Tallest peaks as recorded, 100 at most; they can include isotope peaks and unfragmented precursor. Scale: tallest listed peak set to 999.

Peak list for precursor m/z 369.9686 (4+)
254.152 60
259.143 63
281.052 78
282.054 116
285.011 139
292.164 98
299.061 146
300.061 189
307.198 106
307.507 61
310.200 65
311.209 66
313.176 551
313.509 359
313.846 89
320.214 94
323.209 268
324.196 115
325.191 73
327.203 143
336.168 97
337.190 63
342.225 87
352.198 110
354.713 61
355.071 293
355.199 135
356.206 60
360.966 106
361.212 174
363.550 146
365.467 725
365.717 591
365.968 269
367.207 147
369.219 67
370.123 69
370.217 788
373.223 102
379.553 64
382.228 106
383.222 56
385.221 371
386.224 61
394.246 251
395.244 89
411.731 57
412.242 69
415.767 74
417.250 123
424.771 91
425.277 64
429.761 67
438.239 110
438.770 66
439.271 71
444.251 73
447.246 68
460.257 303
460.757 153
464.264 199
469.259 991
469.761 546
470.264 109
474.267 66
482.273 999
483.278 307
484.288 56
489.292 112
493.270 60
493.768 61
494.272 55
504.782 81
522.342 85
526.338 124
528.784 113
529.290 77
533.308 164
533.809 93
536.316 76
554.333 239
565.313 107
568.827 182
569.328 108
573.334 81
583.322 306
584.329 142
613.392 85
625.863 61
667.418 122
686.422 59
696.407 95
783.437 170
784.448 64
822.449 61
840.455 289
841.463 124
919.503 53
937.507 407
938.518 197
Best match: QVLAKPGSITPHTK, near certain
Modifications: none | Theoretical neutral mass: 1475.8460 Da | Precursor error: -0.5 ppm | Share of listed intensity explained: 67% | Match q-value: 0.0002 | Observed mass: 1475.845 Da | Cleavage: one end was not made by the enzyme | Residues whose order the peaks leave open: Q1-V2, H12-T13
Annotated peaks:
ion	m/z
y4	482.273
y9++	469.259
precursor-H2O++++	365.467
precursor-NH3++++	365.717
y9+++	313.176
y9++ isotope	469.761
y9	937.507
y3	385.221
y9+++ isotope	313.509
y4 isotope	483.278
y5	583.322
y9-H2O++	460.257
y8	840.455
precursor-NH3++++ isotope	365.968
b3-H2O	323.209
b4-H2O	394.246
y4-H2O	464.264
y9 isotope	938.518
y11++	568.827
y7	783.437
y10++	533.308
y9-H2O++ isotope	460.757
y3-H2O	367.207
y5 isotope	584.329
internal PGSI	355.199
y8 isotope	841.463
y12+++	417.250
b3-NH3	324.196
b10-H2O++	489.292
y9++ 2nd isotope	470.264
y11++ isotope	569.328
y5-H2O	565.313
b8-H2O++	382.228
y5++	292.164
internal TPH	336.168
y6	696.407
y10++ isotope	533.809
y9+++ 2nd isotope	313.846
b5-H2O	522.342
b13+++	444.251
b9-H2O++ isotope	439.271
b9-H2O++	438.770
b6-H2O++	310.200
y11+++	379.553
y8-H2O	822.449
y3 isotope	386.224
internal PGSI isotope	356.206
y8-H2O++	411.731
y7-H2O++	383.222
y9-H2O	919.503

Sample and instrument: Sample from Myxococcus xanthus DK 1622. Conditions of this sample: strain: DK1622 background; material: cells. The digesting enzyme was trypsin. The instrument in this experiment was Orbitrap Exploris 480; ions were fragmented by HCD.